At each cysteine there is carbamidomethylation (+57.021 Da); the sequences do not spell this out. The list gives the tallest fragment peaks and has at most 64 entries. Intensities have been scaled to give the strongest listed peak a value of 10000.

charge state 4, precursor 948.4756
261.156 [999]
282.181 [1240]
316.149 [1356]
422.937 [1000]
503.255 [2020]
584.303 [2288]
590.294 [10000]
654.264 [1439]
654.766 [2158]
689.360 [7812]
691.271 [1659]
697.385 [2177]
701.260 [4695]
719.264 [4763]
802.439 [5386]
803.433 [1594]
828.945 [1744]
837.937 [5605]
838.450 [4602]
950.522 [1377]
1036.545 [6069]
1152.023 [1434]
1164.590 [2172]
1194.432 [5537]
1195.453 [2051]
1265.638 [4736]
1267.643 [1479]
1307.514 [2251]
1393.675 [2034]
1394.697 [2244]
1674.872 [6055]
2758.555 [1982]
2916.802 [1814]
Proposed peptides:
1) ECGSDGICISDLILDVQQLPAIQTQSFIVSNQNK - 0.90
Modified residues: only the fixed ones | Elemental formula: C161H264N44O57S2 | Explained intensity: 71% | Backbone bonds with an ion: 12 of 33 | Protein: Integrin alpha-2 (Itga2, Q62469) | Residues: 785-818 | Measured neutral mass: 3789.873 Da
Matched peaks:
y2	261.156
y4	503.255
y5	590.294
y6	689.360
y7	802.439
y9	1036.545
y10	1164.590
y11	1265.638
y15	1674.872
y15^2+	837.937
b7	719.264
b11	1194.432
b12	1307.514
y15-18^2+	828.945
b7-18	701.260
a7	691.271
int. LPA	282.181
int. ISD	316.149

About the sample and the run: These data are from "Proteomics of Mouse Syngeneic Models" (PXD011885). Taxon: Mus musculus. Ten commonly used mouse syngeneic tumor models were characterised by proteomics, alongside genomics and transcriptomics, to compare them with human tumors for immuno-oncology model selection. Cells grown in vitro and tumors grown in immunocompetent strain-matched mice were split into membrane-enriched and soluble fractions. These runs are membrane fractions, one per model. Lysis in 100 mM sodium carbonate; 20,000 g pellet as membrane fraction solubilised in RIPA; FASP digestion with trypsin/LysC; nano-LC C18 EASY-Spray column on Q Exactive, label-free (LFQ). Protease used: trypsin. Fragment spectra were generated by HCD and measured on Q Exactive.